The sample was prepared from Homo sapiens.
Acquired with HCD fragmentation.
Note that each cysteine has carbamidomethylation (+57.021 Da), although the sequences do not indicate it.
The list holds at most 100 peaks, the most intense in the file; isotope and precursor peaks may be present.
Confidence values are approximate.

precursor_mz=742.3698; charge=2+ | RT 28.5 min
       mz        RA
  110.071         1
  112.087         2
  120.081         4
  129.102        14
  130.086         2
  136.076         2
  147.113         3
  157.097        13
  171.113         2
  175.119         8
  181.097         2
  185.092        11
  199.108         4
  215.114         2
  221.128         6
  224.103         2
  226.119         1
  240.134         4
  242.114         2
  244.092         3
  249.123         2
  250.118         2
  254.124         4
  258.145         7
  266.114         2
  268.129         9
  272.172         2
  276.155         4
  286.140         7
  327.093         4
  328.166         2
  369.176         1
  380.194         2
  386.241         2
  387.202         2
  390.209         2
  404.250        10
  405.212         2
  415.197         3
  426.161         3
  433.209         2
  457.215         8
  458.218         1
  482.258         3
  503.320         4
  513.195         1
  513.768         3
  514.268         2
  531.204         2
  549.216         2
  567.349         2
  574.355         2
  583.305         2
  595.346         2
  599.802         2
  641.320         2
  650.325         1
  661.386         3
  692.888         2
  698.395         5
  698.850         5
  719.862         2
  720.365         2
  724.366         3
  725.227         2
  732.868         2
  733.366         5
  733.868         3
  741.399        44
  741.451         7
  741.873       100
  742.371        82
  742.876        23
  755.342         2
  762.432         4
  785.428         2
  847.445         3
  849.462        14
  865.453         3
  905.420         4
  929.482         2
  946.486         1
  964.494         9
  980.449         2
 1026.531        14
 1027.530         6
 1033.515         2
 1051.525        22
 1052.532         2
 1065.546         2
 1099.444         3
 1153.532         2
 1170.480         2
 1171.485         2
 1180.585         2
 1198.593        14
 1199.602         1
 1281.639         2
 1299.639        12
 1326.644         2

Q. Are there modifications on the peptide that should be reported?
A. No.

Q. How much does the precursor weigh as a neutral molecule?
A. In daltons, 1482.725, from (m/z − 1.00728) × 2.

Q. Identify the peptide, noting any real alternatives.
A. SPTFSDSTSAVKEK
Match confidence: high

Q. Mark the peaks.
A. Imm-F 120.081; y1-H2O 129.102; y1-NH3 130.086; y1 147.113; a2 157.097; AV internal 171.113; PT-H2O internal 181.097; b2 185.092; PT internal 199.108; TF-CO internal 221.128; TF internal 249.123; a3 258.145; b3-H2O 268.129; y2 276.155; b3 286.140; y3-H2O 386.241; y3 404.250; a4 405.212; b4-H2O 415.197; b4 433.209; y4 503.320; y5 574.355; y11 2+ 599.802; y12-H2O 2+ 641.320; y12 2+ 650.325; y6 661.386; y13 2+ 698.850; precursor-H2O 2+ 733.366; precursor-H2O 2+ 13C 733.868; precursor 2+ 742.371; precursor 2+ 13C 742.876; y7 762.432; y8 849.462; y9-H2O 946.486; y9 964.494; y10-H2O 1033.515; y10 1051.525; y10 13C 1052.532; y11-H2O 1180.585; y11 1198.593; y11 13C 1199.602; y12-H2O 1281.639; y12 1299.639

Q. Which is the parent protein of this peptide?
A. Microtubule-associated protein 1B (MAP1B, P46821), residues 1797 to 1810.

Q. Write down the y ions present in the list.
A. y1, y2, y3, y4, y5, y6, y7, y8, y9, y10, y11, y12 and y13.

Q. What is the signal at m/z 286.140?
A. The ion b3 gives the peak at m/z 286.140; it corresponds to the first 3 residues (SPT), charge 1+.